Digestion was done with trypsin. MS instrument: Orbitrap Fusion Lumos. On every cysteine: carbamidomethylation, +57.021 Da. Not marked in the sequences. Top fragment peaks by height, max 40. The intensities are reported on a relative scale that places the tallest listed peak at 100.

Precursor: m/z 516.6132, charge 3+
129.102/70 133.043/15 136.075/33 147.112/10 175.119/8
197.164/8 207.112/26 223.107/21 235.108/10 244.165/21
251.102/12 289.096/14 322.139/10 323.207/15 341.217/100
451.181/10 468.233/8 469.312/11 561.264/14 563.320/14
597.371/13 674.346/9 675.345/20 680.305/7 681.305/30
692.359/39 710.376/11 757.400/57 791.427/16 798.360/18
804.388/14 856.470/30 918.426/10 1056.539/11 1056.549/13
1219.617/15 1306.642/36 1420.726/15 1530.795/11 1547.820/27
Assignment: KLSYAEVCQKPPK
How sure: 99%
Molecular formula: C69H114N18O20S | Precursor mass error: +0.0 ppm | Share of listed intensity explained: 78% | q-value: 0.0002 | Order not shown by the fragments: K1-L2
Interpreted peaks: y1 = 147.112, y2 = 244.165, y3 = 341.217, y4 = 469.312, y5 = 597.371, y6 = 757.400, y7 = 856.470, y9 = 1056.549, y10 = 1219.617, y11 = 1306.642, b5 = 563.320, b6 = 692.359, b7 = 791.427, y1-18 = 129.102, y3-18 = 323.207, b6-18 = 674.346, prec = 1547.820, int(YA-28) = 207.112, int(SY-28) = 223.107, int(YA) = 235.108, int(SY) = 251.102, int(CQ) = 289.096, int(SYA) = 322.139, int(SYAE) = 451.181, immonium C(cam) = 133.043, immonium Y = 136.075